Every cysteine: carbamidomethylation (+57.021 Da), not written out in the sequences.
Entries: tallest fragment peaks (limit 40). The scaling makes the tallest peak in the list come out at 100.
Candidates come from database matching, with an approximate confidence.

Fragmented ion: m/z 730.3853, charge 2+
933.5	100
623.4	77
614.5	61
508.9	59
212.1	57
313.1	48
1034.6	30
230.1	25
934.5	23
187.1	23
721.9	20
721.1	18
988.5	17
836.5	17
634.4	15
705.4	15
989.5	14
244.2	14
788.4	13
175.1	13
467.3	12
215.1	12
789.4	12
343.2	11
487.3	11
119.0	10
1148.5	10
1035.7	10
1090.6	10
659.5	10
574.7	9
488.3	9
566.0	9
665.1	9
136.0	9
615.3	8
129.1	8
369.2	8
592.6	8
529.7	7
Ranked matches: {"ITPNTPMAFSGPVK": "secure"}
Mods: none | Mass error: +1.3 ppm | Bonds covered: 9 of 13
Explained peaks: 129.1 is y1-H2O+; 187.1 is a2+; 215.1 is b2+; 343.2 is y3+; 467.3 is y9++; 487.3 is y5+; 508.9 is y10-H2O++; 566.0 is y11-H2O++; 614.5 is y12-H2O++; 623.4 is y12++; 634.4 is y6+; 705.4 is y7+; 836.5 is y8+; 933.5 is y9+; 934.5 is y9+ 13C; 1034.6 is y10+; 1035.7 is y10+ 13C; 1148.5 is y11+

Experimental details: Species in the dataset: Rhizobium sp. Leaf68 and Sphingomonas sp. Leaf257. Cell pellets lysed in urea with sonication, reduced, alkylated, trypsin digested, C18 desalted; analysed by nanoUPLC on Orbitrap Fusion Tribrid, 3% ACN/0.1% FA resolubilization. Protease: trypsin. Note that the data were acquired on Orbitrap Fusion with HCD fragmentation. Expect fragment mass errors of up to 0.5 m/z.